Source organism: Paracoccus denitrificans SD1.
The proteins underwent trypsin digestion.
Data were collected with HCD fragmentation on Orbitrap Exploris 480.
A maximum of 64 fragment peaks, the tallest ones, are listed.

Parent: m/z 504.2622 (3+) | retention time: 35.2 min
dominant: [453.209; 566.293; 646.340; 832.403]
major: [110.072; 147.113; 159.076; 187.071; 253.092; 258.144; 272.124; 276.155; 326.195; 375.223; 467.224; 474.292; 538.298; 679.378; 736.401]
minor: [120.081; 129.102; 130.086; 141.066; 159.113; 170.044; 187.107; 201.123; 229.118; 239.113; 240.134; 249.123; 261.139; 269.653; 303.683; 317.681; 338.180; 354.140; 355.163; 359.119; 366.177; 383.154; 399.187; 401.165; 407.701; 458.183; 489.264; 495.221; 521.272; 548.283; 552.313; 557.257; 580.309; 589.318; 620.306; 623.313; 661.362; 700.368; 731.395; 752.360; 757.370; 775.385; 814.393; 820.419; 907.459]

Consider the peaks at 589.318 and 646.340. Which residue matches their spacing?
The interval measures 57.022 and matches glycine (G), residue mass 57.021.

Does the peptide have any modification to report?
No reportable modification.

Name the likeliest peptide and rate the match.
VTHDLIGEGDVVEK (confidence 99%)

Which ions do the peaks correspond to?
- b(5), 566.293
- y(8), 832.403
- y(6), 646.340
- b(4), 453.209
- y(3), 375.223
- y(2), 276.155
- int. GE, 187.071
- a(5), 538.298
- y(4), 474.292
- int. GE-CO, 159.076
- y(2)-H2O, 258.144
- int. HD, 253.092
- int. THDL, 467.224
- y(1), 147.113
- H immonium, 110.072
- int. GDV, 272.124
- b(6), 679.378
- b(7), 736.401
- y(8)-H2O, 814.393
- y(5), 589.318
- int. THD, 354.140
- y(7), 775.385
- y(10)-NH3²⁺, 521.272
- y(1)-H2O, 129.102
- b(5)-H2O, 548.283
- y(1)-NH3, 130.086
- b(3), 338.180
- int. HDL, 366.177
- y(7)-H2O, 757.370
- int. EGDV, 401.165
- b(2), 201.123
- int. DL, 229.118
- int. GEGD, 359.119
- b(6)-H2O, 661.362
- int. TH, 239.113
- y(8)-H2O²⁺, 407.701
Probably mixed in: VSSLMGEVGK/2 at m/z 503.77, with b(2) 187.107, y(5) 489.264, y(6) 620.306, y(8) 820.419, y(9) 907.459